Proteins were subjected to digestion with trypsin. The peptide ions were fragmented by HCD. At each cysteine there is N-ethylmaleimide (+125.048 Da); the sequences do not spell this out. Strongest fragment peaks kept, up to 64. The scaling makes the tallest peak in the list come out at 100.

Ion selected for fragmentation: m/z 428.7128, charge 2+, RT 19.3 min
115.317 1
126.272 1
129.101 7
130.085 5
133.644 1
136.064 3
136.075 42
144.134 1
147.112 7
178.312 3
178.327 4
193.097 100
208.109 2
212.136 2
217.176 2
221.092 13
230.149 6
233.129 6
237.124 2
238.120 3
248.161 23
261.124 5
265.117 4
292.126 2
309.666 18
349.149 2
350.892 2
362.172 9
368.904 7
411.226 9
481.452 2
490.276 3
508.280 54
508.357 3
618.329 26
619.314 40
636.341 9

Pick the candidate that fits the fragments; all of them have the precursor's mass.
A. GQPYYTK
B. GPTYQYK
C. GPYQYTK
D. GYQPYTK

D

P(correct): 0.99
Explained peaks: y1-H2O (129.101), y1-NH3 (130.085), imm. Y (136.075), y1 (147.112), a2 (193.097), b2 (221.092), y2-H2O (230.149), int(PY-CO) (233.129), int(YT-CO) (237.124), y2 (248.161), int(PY) (261.124), int(YT) (265.117), y5-H2O²⁺ (309.666), b3 (349.149), int(PYT) (362.172), y3 (411.226), y4-H2O (490.276), y4 (508.280), y5-H2O (618.329), y5-NH3 (619.314), y5 (636.341)